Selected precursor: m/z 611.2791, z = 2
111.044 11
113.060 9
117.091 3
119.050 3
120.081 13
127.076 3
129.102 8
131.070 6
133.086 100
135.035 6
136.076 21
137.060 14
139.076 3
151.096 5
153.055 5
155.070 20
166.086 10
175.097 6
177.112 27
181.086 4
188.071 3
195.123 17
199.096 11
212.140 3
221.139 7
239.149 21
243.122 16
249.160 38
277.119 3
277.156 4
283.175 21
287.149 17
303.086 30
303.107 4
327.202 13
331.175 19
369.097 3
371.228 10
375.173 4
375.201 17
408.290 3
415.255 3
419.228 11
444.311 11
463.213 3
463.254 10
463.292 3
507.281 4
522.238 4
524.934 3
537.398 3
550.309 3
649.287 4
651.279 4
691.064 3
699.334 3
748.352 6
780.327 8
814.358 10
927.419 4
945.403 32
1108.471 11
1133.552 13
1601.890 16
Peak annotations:
  249.160 a2
  945.403 y7
  136.076 imm. Y
  120.081 imm. F
  1108.471 y8
  814.358 y6
  166.086 y1
  522.238 internal-MDKF
  927.419 b7
  277.156 b2
  277.119 y2-H2O
  699.334 y5
Peptide call: LYMDKFEEF, probability 0.99
Mods: none; Elemental formula: C58H80N10O17S; Calculated mass: 1220.5424 Da; Matched intensity: 22%; Cleavages seen: 6 of 8; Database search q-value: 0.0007; Source protein: Gamma-taxilin (TXLNG, Q9NUQ3); Taxon: Homo sapiens; Measured neutral mass: 1220.544 Da

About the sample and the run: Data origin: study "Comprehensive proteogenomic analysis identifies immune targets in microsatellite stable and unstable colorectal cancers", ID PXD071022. In terms of species, the sample is from Homo sapiens. Recorded for this sample: material: primary tumor tissue (colon); clinical group: colorectal adenocarcinoma; extract: HLA class I peptides (W6/32 immunoprecipitation). Take into account that no protease digestion was applied to these peptides. Data acquired on Orbitrap Ascend.